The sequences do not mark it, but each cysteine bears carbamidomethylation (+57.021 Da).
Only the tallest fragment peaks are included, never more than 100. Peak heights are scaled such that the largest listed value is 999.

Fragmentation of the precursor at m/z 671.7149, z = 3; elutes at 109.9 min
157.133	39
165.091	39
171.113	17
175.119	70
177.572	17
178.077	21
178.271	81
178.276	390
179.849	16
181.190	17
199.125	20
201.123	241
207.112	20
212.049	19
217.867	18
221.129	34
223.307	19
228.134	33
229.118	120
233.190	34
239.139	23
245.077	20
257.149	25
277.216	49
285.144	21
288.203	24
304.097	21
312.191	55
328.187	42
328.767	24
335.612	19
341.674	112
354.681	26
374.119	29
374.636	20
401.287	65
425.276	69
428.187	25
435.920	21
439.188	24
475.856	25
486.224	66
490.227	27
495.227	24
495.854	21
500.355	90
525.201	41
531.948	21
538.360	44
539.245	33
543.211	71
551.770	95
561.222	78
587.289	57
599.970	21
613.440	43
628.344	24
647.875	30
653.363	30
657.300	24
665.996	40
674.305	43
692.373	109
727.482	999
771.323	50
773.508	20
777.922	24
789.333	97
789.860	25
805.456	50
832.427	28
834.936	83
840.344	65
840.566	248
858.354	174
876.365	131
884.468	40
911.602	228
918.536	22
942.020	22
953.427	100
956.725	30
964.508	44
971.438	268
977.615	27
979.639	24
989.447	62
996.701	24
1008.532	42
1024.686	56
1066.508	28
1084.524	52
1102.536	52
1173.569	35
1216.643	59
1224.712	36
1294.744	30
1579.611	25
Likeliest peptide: (ac)-ELEM(ox)LDSLLALGGLVLLR
Confidence: 80%
Precursor neutral mass: 2012.123 Da
Fragment matches: y1 = 175.119 | y2 = 288.203 | y3 = 401.287 | y4 = 500.355 | y5 = 613.440 | y7 = 727.482 | y8 = 840.566 | y9 = 911.602 | y10 = 1024.686 | b2 = 285.144 | b4 = 561.222 | b5 = 674.305 | b6 = 789.333 | b7 = 876.365 | b8 = 989.447 | b9 = 1102.536 | b10 = 1173.569 | b4-H2O = 543.211 | b6-H2O = 771.323 | b7-H2O = 858.354 | b8-H2O = 971.438 | b9-H2O = 1084.524 | a2 = 257.149 | int. LG = 171.113 | int. SL = 201.123 | int. LGG = 228.134 | int. LD = 229.118

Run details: The protease used was trypsin. For these measurements the instrument was Orbitrap Fusion Lumos.